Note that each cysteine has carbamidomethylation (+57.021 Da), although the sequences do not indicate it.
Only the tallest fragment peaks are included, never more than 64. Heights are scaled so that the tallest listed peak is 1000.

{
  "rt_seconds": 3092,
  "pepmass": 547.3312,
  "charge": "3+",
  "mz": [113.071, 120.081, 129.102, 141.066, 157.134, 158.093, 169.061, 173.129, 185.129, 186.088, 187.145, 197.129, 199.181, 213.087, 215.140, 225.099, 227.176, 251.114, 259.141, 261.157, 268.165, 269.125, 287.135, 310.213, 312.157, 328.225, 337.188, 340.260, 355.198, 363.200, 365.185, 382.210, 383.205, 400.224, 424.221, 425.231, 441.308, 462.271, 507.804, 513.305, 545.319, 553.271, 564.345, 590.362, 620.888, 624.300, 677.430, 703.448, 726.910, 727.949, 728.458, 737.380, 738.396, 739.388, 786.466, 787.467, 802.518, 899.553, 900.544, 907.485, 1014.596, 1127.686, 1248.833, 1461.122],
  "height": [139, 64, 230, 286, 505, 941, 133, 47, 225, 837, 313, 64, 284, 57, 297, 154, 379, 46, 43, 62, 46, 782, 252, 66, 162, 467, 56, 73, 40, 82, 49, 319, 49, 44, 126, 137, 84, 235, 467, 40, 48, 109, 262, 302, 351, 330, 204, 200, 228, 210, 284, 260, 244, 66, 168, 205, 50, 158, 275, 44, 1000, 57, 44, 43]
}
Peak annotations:
158.093,a2
169.061,b2-NH3
186.088,b2
187.145,int TL-CO
197.129,int TL-H2O
199.181,int LL-CO
213.087,int PD
215.140,int TL
227.176,int LL
259.141,a3
269.125,b3-H2O
287.135,b3
310.213,int TLL-H2O
312.157,int PDV
328.225,int TLL
340.260,int LLL
363.200,y3
382.210,b4-H2O
400.224,b4
441.308,int TLLL
462.271,y4
507.804,y9^2+
513.305,b5
564.345,y10^2+
590.362,y5
620.888,y11^2+
677.430,y12^2+
703.448,y6
727.949,y13^2+
802.518,y7
1014.596,y9
1127.686,y10
Call: NATLLLPDVIKVSTR
Confidence in the match: 0.99
Also possible: none close
Molecular formula: C73H130N20O22
Bond coverage: 10 of 14
Measured neutral mass: 1638.972 Da

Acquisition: The sample comes from Homo sapiens. The protease used was trypsin. The fragments were produced by HCD.